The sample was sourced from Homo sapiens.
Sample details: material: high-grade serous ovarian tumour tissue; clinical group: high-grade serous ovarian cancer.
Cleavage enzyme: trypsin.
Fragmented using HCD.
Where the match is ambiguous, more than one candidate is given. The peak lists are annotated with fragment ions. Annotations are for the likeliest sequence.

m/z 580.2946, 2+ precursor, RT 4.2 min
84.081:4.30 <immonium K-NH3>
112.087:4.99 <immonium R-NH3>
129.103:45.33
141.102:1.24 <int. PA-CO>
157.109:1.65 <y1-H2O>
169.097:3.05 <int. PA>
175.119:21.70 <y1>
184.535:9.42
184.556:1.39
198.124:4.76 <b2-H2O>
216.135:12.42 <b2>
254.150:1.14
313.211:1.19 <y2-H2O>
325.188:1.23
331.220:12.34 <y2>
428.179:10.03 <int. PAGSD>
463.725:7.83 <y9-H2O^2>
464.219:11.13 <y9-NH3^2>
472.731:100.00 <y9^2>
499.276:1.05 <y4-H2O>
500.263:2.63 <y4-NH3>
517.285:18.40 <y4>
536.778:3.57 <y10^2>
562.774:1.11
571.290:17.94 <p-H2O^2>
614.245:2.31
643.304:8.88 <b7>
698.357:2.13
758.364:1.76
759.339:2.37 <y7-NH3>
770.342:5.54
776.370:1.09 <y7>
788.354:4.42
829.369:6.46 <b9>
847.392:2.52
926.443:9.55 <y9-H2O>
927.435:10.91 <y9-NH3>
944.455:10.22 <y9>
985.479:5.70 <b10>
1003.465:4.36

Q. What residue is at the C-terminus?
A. That is arginine (R).

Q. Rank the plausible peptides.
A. {"SKPAGSDGERR": "99%"}

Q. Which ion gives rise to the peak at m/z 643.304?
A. The peak at m/z 643.304 is assigned to b7, which represents the first 7 residues (SKPAGSD), charge 1+.

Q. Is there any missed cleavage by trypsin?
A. No cut occurred after R10, so the count is 1.

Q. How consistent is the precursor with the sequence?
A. Error +0.4 ppm vs. calculated m/z 580.2944.

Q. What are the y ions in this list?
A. y1, y2, y4, y7, y9 and y10.